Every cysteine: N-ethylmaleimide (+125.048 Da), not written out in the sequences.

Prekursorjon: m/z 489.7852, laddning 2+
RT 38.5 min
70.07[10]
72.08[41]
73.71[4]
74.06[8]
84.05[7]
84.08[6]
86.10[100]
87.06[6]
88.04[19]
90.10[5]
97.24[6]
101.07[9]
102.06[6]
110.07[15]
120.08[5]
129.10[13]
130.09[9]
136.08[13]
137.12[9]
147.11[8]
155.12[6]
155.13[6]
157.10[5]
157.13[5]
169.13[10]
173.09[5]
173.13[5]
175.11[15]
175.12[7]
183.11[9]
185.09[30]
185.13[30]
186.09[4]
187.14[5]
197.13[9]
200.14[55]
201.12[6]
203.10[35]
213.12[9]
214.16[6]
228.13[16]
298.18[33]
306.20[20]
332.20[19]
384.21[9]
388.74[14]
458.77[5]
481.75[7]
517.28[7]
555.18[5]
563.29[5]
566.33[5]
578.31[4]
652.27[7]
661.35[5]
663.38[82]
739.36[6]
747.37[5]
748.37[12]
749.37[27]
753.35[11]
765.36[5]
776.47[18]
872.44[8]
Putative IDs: {"TTLPGFSKK": "98%"}
Bond coverage: 4 of 8 | Protein: Sorting nexin 6, isoform B (Snx6, M9NDI3) | Position in protein: 96-104
Identified fragments:
P immonium 70.07
a_1 74.06
K-NH3 immonium 84.08
L/I immonium 86.10
F immonium 120.08
y_1-H2O 129.10
y_1-NH3 130.09
y_1 147.11
a_2 175.11
b_2-H2O 185.09
b_2 203.10
b_3-H2O 298.18
y_6++ 332.20
y_7++ 388.74
internal PGFSK 517.28
y_5 566.33
y_6 663.38
y_7 776.47

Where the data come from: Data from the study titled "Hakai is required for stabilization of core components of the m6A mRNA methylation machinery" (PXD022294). The origin of the sample is Drosophila melanogaster. The sample: strain: S2R+; material: cells; silac mix: Hakai knockdown (heavy) vs lacZ control knockdown (light), forward. enzyme=trypsin. Acquisition: HCD on Q Exactive Plus.